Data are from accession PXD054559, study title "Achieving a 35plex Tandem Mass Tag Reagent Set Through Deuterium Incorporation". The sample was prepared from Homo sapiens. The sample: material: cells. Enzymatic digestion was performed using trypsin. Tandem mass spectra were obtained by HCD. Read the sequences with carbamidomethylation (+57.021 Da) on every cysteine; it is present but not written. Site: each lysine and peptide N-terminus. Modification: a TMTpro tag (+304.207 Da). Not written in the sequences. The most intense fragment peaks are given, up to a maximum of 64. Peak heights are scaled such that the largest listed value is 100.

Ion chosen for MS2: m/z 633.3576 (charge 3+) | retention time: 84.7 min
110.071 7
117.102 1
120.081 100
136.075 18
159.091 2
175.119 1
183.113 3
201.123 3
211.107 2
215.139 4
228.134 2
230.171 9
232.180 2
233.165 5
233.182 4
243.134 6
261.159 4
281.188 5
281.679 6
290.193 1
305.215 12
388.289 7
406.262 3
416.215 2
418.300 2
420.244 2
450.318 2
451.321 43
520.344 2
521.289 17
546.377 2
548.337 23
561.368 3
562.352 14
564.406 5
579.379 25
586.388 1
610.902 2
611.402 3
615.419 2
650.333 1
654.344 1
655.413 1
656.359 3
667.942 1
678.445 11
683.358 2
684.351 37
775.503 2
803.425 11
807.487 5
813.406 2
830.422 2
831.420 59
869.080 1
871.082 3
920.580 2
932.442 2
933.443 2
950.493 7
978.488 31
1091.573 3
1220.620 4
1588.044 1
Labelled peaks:
120.08 imm F
136.08 imm Y
215.14 internal-LE-CO
228.13 internal-VQ
233.17 internal-FL-CO
243.13 internal-LE
261.16 internal-FL
281.68 y2-NH3++
290.19 y2++
305.22 cleaved tag
406.26 b1
451.32 y1
521.29 b2
561.37 y2-H2O
562.35 y2-NH3
579.38 y2
656.36 a3
678.45 y3
684.35 b3
803.43 a4
807.49 y4
813.41 b4-H2O
831.42 b4
920.58 y5
950.49 a5
978.49 b5
1091.57 b6
1220.62 b7
First choice: TDYFFLEVQK
Confidence: 99%
PTMs: only the fixed ones
Monoisotopic mass: 1897.0482 Da
Intensity explained: 79%
Cleavages seen: 9 of 9
From protein: Zinc finger ZZ-type and EF-hand domain-containing protein 1 (ZZEF1, O43149)
Protein positions: 2492-2501
Taxon: Homo sapiens
Residues whose order the peaks leave open: none